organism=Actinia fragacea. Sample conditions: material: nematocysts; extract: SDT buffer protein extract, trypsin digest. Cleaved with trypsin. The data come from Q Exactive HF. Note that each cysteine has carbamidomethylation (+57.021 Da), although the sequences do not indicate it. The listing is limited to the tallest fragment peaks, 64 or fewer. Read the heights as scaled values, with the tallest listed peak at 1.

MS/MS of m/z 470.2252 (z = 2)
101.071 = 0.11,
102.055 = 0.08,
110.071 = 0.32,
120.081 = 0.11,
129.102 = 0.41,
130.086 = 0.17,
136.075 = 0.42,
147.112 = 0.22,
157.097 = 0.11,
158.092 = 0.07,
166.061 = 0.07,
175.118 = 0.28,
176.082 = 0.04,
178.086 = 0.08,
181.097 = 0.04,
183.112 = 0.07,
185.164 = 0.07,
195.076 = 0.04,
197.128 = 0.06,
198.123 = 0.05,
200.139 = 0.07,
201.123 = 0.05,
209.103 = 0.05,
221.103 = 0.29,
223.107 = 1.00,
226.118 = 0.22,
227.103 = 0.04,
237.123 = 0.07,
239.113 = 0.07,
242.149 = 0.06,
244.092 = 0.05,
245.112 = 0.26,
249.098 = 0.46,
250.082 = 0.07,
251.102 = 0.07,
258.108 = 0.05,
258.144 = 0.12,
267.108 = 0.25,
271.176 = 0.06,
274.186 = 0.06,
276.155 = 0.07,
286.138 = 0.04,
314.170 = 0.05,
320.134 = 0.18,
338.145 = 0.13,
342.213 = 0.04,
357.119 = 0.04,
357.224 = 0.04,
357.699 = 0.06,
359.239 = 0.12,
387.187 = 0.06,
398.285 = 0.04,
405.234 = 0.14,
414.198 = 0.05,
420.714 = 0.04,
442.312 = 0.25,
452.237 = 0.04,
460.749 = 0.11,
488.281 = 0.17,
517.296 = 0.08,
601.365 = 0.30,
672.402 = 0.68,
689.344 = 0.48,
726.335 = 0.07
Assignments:
ion	m/z
a2	223.107
y6	689.344
immonium Y	136.075
y1-H2O	129.102
y1	147.112
y1-NH3	130.086
y2-H2O	258.144
immonium Q	101.071
y4	517.296
immonium E	102.055
y2	276.155
b2	251.102
y3-NH3	387.187
internal-GDLQ	414.198
internal-GDL	286.138
Putative peptide: SYGDLQEK - 98%
Modified residues: none; Elemental formula: C40H62N10O16; Error: +1.4 ppm; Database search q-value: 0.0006; Order not shown by the fragments: S1-Y2, G3-D4, L5-Q6
Probable co-eluting peptide: EHAIEALR, 2+, precursor 469.76. Ions: y1 175.118, b2 267.108, b3 338.145, y3 359.239, y4 488.281, y5 601.365, y6 672.402